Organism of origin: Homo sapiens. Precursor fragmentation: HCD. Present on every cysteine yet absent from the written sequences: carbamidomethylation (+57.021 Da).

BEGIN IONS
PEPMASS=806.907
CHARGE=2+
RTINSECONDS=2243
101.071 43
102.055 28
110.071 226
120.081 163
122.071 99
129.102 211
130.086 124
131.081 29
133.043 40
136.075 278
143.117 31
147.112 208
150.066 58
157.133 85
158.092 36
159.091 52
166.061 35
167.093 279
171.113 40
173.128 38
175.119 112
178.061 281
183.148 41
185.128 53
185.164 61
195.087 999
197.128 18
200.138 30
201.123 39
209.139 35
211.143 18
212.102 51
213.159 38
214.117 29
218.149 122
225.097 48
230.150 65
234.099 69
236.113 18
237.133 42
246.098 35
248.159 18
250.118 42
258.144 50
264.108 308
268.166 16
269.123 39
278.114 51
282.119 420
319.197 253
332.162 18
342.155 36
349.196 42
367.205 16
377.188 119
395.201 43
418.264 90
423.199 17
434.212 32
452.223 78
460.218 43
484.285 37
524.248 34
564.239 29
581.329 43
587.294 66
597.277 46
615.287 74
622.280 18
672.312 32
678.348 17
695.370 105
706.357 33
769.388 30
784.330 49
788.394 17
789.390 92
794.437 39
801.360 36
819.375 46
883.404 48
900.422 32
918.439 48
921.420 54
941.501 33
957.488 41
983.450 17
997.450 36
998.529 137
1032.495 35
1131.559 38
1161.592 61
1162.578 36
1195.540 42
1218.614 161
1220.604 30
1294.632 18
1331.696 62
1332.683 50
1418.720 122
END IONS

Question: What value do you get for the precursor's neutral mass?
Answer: The neutral mass is 1611.799 Da, from (m/z − 1.00728) × 2.

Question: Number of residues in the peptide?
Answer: Number of residues: 15.

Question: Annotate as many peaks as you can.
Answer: b2 195.087 | b3 282.119 | b3-H2O 264.108 | a2 167.093 | Y immonium 136.075 | y3 319.197 | H immonium 110.071 | y1-H2O 129.102 | y1 147.112 | F immonium 120.081 | y11 1218.614 | y9 998.529 | y1-NH3 130.086 | y2 218.149 | y13 1418.720 | b4-H2O 377.188 | y6 695.370 | y4 418.264 | b5 452.223 | b6 615.287 | a6 587.294 | y12 1331.696 | y10 1161.592 | NY internal 278.114 | SLG internal 258.144 | HS internal 225.097 | b9 918.439 | b6-H2O 597.277 | b8 819.375 | b4 395.201 | y5 581.329 | NY-CO internal 250.118 | b11 1195.540 | LG internal 171.113 | y2-NH3 201.123 | y7 794.437 | b8-H2O 801.360 | b10 1032.495 | FVNY internal 524.248 | y8 941.501 | b5-H2O 434.212 | b7 672.312 | LG-CO internal 143.117 | y14-H2O²⁺ 769.388 | y2-H2O 200.138 | VN internal 214.117 | b12 1294.632 | y6-NH3 678.348

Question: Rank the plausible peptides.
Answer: GHSLGYGFVNYVTAK [almost certain]

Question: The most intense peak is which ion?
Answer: The peak at m/z 195.087 is b2: the first 2 residues (GH), charge 1+.

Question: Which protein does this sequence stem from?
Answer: ELAV-like protein 1 (ELAVL1, Q15717), residues 58 to 72.